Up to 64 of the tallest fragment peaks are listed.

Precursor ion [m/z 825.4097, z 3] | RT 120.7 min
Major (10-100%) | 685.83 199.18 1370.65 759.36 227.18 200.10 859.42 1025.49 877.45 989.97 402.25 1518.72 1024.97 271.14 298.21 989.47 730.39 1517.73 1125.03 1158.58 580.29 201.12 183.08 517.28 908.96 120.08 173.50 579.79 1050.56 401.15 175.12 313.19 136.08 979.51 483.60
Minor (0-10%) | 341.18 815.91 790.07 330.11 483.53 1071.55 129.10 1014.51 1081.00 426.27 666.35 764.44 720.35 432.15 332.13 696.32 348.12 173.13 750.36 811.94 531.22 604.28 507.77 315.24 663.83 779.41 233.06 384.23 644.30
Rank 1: LIAQAC[Carboxymethyl]VSIFPDSGHFNVDNIR [0.99]
Mods: carboxymethylation on C6
Formula: C109H168N30O34S
Monoisotopic mass: 2473.2060 Da
Mass error: +0.5 ppm
Share of listed intensity explained: 75%
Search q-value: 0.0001
Taxon: Homo sapiens
Measured neutral mass: 2473.207 Da
Fragment assignments:
y1 +R	175.12
y3 +NI	402.25
y4 +D	517.28
y6 +NV	730.39
y7 +F	877.45
y8 +H	1014.51
y8^2	507.77
y9 +G	1071.55
y10 +S	1158.58
y10^2	579.79
y12 +PD	1370.65
y12^2	685.83
y13 +F	1517.73
y13^2	759.36
y14^2 +I	815.91
y15^2 +S	859.42
y16^2 +V	908.96
y17^2 +C[Carboxymethyl]	989.47
y18^2 +A	1024.97
b2 +LI	227.18
b3 +A	298.21
b4 +Q	426.27
y13-18^2	750.36
a2	199.18
SI-28 internal	173.13
AQ internal	200.10
SI internal	201.12
AC[Carboxymethyl] internal	233.06
AQA internal	271.14
IAQ internal	313.19
C[Carboxymethyl]VS-18 internal	330.11
AC[Carboxymethyl]V internal	332.13
C[Carboxymethyl]VS internal	348.12
IAQA internal	384.23
AQAC[Carboxymethyl] internal	432.15
F immonium	120.08
y10^2 13C	580.29
y17^2 13C	989.97

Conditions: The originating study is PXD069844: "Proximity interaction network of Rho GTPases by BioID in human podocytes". Species: Homo sapiens. Sample details: material: immortalized podocytes, streptavidin pulldown; treatment: BioID bait Rac1; genotype: nucleotide-free mutant. Digested with trypsin. Mass spectrometer: Orbitrap Fusion.